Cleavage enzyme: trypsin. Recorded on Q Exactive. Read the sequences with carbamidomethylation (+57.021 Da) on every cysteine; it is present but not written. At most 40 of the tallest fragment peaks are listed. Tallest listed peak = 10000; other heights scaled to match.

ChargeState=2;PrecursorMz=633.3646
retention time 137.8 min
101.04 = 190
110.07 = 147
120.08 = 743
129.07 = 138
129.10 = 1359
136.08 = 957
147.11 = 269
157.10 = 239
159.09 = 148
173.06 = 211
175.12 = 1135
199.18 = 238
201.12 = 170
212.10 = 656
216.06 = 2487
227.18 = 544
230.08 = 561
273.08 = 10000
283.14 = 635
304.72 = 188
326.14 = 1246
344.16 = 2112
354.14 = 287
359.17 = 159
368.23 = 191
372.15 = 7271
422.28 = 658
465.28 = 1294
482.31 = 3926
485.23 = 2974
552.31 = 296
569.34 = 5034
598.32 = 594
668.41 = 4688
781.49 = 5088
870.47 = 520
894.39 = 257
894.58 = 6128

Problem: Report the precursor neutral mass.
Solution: 1264.715 Da = 2 × (m/z − 1.00728).

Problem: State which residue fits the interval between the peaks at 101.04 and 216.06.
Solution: Measured gap 115.02 versus residue mass 115.03: a match to aspartate (D).

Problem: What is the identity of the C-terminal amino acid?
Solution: Arginine (R).

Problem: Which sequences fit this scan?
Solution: {"(+43.01)-GDGVILVSPPLR": "probable, 85%"}

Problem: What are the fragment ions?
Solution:
  175.12 y1
  482.31 y4
  569.34 y5
  668.41 y6
  781.49 y7
  894.58 y8
  101.04 b1
  216.06 b2
  273.08 b3
  372.15 b4
  485.23 b5
  598.32 b6
  368.23 y3-NH3
  465.28 y4-NH3
  552.31 y5-NH3
  354.14 b4-H2O
  344.16 a4
  129.10 int(GV-CO)
  157.10 int(GV)
  173.06 int(DG)
  199.18 int(IL-CO)
  227.18 int(IL)